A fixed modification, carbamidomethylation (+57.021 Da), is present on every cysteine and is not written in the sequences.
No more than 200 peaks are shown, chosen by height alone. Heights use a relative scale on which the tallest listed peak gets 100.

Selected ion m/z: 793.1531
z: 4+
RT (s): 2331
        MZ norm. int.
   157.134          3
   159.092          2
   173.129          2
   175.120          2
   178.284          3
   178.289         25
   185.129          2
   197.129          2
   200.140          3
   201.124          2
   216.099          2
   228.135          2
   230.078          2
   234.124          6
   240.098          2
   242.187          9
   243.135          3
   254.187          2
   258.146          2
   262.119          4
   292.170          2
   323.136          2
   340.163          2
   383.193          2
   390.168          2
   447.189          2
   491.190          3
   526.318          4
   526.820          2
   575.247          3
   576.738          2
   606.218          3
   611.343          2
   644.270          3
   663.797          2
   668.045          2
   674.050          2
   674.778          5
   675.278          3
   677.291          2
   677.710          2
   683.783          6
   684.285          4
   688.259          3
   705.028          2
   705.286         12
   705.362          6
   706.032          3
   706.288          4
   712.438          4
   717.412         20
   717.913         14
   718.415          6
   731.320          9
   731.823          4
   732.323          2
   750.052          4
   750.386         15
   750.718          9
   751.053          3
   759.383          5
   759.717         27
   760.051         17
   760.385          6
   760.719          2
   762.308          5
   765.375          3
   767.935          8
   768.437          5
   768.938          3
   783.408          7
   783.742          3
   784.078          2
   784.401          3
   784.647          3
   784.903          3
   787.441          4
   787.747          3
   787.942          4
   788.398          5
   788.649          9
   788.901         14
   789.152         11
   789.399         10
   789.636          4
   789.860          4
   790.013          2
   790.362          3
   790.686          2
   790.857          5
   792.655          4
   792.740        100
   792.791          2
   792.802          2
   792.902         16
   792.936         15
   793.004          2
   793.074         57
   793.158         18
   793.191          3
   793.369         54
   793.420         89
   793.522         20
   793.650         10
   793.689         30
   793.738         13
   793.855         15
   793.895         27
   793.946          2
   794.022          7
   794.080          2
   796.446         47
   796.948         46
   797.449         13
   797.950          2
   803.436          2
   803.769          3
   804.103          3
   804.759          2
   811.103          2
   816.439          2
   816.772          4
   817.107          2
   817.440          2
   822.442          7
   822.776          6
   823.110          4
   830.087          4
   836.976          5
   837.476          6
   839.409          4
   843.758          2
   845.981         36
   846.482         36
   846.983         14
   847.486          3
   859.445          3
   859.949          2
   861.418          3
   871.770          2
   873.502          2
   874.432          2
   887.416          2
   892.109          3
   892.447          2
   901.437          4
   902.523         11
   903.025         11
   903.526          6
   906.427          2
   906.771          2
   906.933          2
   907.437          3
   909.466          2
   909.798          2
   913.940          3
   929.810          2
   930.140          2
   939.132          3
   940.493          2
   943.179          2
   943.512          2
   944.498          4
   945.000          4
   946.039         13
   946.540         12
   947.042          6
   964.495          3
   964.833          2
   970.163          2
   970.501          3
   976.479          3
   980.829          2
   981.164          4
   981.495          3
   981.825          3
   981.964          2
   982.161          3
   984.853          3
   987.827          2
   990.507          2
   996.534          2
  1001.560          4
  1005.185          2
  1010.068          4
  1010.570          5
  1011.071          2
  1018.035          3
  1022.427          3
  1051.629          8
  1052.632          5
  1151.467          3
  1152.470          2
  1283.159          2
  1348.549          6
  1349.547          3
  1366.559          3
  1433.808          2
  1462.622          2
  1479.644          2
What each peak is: 173.129 internal SL-CO | 175.120 y1 | 197.129 internal PV | 201.124 internal SL | 216.099 internal QS | 230.078 internal ND | 234.124 a2 | 243.135 internal LE | 258.146 internal VGT | 262.119 b2 | 383.193 internal PVAD | 390.168 internal PYE | 447.189 internal GPYE | 491.190 b4 | 526.318 y9++ | 526.820 y9++ isotope | 606.218 b5 | 677.291 a6 | 688.259 b6-NH3 | 705.286 b6 | 706.288 b6 isotope | 712.438 y6 | 717.412 y13++ | 717.913 y13++ isotope | 718.415 y13++ 2nd isotope | 762.308 b7 | 767.935 y14++ | 768.437 y14++ isotope | 768.938 y14++ 2nd isotope | 787.441 y15-H2O++ | 787.942 y15-H2O++ isotope | 788.649 precursor-H2O++++ | 788.901 precursor-NH3++++ | 789.152 precursor-NH3++++ isotope | 789.399 precursor-NH3++++ 2nd isotope | 793.158 precursor++++ | 796.446 y15++ | 796.948 y15++ isotope | 797.449 y15++ 2nd isotope | 797.950 y15++ 3rd isotope | 803.436 y22+++ | 803.769 y22+++ isotope | 804.103 y22+++ 2nd isotope | 822.442 y23+++ | 822.776 y23+++ isotope | 823.110 y23+++ 2nd isotope | 836.976 y16-H2O++ | 837.476 y16-H2O++ isotope | 845.981 y16++ | 846.482 y16++ isotope | 846.983 y16++ 2nd isotope | 847.486 y16++ 3rd isotope | 902.523 y17++ | 903.025 y17++ isotope | 903.526 y17++ 2nd isotope | 946.039 y18++ | 946.540 y18++ isotope | 947.042 y18++ 2nd isotope | 970.163 y27+++ | 970.501 y27+++ isotope | 1001.560 y19-NH3++ | 1010.068 y19++ | 1010.570 y19++ isotope | 1011.071 y19++ 2nd isotope | 1022.427 b9 | 1051.629 y9 | 1052.632 y9 isotope | 1151.467 b10 | 1152.470 b10 isotope | 1348.549 b12-H2O | 1349.547 b12-H2O isotope | 1366.559 b12 | 1433.808 y13 | 1462.622 b13-NH3 | 1479.644 b13
Assignment: NFNDDVGPYEQSLVGTPVADPNKPLEVVR
Probability correct: 99%
Elemental formula: C140H217N37O47; Calculated mass: 3168.5728 Da; Matched intensity: 39%; Cleavages seen: 16 of 28; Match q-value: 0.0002; Precursor neutral mass: 3168.583 Da

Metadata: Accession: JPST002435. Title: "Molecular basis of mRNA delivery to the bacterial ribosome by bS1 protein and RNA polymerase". The biological material was derived from Escherichia coli. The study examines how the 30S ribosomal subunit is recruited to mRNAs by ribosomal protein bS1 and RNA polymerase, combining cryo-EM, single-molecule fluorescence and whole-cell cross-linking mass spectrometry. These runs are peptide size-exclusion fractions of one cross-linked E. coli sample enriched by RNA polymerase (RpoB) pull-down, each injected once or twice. The sample was digested using trypsin. Instrument: Orbitrap Fusion Lumos, HCD.